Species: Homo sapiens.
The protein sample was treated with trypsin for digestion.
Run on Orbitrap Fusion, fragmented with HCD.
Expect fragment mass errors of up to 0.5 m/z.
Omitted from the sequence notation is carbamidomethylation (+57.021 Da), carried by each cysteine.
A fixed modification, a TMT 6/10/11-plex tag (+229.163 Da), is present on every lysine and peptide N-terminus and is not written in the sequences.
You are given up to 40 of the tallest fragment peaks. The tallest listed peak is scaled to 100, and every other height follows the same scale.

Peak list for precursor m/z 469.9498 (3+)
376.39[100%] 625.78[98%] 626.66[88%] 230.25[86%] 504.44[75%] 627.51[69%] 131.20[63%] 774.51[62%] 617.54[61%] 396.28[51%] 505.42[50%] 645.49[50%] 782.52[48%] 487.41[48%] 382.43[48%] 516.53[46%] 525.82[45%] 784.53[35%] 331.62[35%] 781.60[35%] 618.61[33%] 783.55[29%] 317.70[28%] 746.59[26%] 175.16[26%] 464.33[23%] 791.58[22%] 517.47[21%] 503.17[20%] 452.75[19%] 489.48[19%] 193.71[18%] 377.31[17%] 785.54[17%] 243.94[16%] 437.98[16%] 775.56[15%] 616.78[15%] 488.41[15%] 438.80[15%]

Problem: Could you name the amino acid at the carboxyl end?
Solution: Lysine [K].

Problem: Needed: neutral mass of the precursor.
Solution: Multiplying (m/z − 1.00728) by 3 gives a neutral mass of 1406.828 Da.

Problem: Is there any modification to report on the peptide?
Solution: No, there is none to report.

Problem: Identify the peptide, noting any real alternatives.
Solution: {"RFEELQK": "strong, 90%", "QEFLREK": "very weak, 5%"}
More than one peptide fits the precursor and some of the fragments.

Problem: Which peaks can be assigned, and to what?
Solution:
- b1^2, 193.71
- y1, 376.39
- y1+i, 377.31
- b4^2, 396.28
- b5^2, 452.75
- precursor-H2O^3, 464.33
- y2, 504.44
- y3, 617.54
- y3+i, 618.61
- y4, 746.59
- b4, 791.58

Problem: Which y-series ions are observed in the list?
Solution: y1, y2, y3 and y4.